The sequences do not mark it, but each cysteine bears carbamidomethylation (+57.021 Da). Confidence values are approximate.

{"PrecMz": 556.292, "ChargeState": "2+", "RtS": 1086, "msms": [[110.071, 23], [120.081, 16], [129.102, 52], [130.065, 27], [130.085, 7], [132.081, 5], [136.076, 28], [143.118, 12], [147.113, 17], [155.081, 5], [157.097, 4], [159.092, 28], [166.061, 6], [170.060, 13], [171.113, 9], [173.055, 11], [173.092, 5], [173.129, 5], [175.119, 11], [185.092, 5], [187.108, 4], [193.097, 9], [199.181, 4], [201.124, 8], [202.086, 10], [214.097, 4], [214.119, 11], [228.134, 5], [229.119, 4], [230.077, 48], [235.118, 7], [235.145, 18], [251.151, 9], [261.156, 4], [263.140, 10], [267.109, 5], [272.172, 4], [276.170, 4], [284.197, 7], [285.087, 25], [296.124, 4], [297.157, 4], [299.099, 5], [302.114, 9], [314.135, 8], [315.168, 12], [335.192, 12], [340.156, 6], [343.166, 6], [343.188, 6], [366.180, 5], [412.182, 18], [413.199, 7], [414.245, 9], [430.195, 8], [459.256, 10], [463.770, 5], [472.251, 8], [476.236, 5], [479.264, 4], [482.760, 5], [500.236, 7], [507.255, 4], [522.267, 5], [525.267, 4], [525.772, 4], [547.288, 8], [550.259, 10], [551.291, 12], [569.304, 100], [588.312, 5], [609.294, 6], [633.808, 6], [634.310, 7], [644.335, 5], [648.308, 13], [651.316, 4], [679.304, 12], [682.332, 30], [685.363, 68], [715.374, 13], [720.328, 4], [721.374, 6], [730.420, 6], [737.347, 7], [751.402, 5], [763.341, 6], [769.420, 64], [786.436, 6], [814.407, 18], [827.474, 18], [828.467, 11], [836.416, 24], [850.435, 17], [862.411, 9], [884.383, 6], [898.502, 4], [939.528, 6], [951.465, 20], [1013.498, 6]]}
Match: FKDLEFANK
Conf.: 0.90
PTMs: none
Molecular formula: C52H78N12O15
Calculated monoisotopic mass: 1110.5710 Da
Share of listed intensity explained: 13%
Cleavages seen: 5 of 8
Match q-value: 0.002
Stretches of unproven order: D3-E5, F6-A7
Fragment matches: y1-18 129.102, y7 836.416, y1 147.113, imm F 120.081, y3-17 315.168, precursor-18^2+ 547.288, y1-17 130.085, y8^2+ 482.760, y2 261.156, b2 276.170, y4 479.264
Another precursor seems to contribute: WDPSEVHEPGSTAPR (3+, m/z 555.59): y1 175.119, y2 272.172, b2 302.114, y6 588.312, y7 685.363, y8 814.407, y9 951.465

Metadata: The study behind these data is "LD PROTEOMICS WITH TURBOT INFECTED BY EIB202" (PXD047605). The sample was taken from Scophthalmus maximus. Sample conditions: material: liver lipid droplets; time: 48 hours post-injection; treatment: PBS injection (control). The peptides result from digestion with trypsin. The fragmentation method was HCD, and the measurements were made on Q Exactive HF.